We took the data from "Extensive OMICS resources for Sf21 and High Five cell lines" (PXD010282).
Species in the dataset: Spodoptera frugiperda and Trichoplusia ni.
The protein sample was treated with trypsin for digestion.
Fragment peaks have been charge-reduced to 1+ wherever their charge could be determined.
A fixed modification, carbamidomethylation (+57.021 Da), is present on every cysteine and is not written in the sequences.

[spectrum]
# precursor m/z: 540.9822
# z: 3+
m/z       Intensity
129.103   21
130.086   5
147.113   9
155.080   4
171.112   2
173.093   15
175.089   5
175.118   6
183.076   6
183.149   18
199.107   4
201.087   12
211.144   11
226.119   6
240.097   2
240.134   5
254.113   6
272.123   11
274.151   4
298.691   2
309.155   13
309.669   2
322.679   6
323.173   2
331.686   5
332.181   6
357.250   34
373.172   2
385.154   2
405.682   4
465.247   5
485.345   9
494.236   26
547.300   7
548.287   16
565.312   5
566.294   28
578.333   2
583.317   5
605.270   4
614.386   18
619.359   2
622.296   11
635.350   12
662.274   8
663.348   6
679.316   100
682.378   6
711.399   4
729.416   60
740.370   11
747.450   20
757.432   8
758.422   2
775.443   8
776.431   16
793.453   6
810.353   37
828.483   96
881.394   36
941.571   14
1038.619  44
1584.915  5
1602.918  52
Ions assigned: 147.113 = y1 +K; 357.250 = y3 +PI; 485.345 = y4 +K; 614.386 = y5 +E; 729.416 = y6 +D; 828.483 = y7 +V; 941.571 = y8 +I; 1038.619 = y9 +P; 583.317 = b5; 793.453 = b7 +PI; 129.103 = y1-H2O; 130.086 = y1-NH3; 298.691 = y5-H2O++; 711.399 = y6-H2O; 240.097 = b2-NH3; 465.247 = b4-NH3; 565.312 = b5-H2O; 566.294 = b5-NH3; 663.348 = b6-NH3; 331.686 = b6-H2O++; 332.181 = b6-NH3++; 775.443 = b7-H2O; 776.431 = b7-NH3; 171.112 = int. PT-CO; 183.149 = int. PI-CO; 199.107 = int. PT; 211.144 = int. PI; 373.172 = int. DEK; 682.378 = int. PIVDEK
Best match: QQKPTPIVDEKPIK
Match confidence: confident
Chemical formula: C73H125N19O22
Monoisotopic mass: 1619.9247 Da
Error: +0.1 ppm
Protein: Centrosome-associated zinc finger protein CP190 (LOC113503303, A0A7E5WJU0)
Location: 393-406
Protein's organism: Trichoplusia ni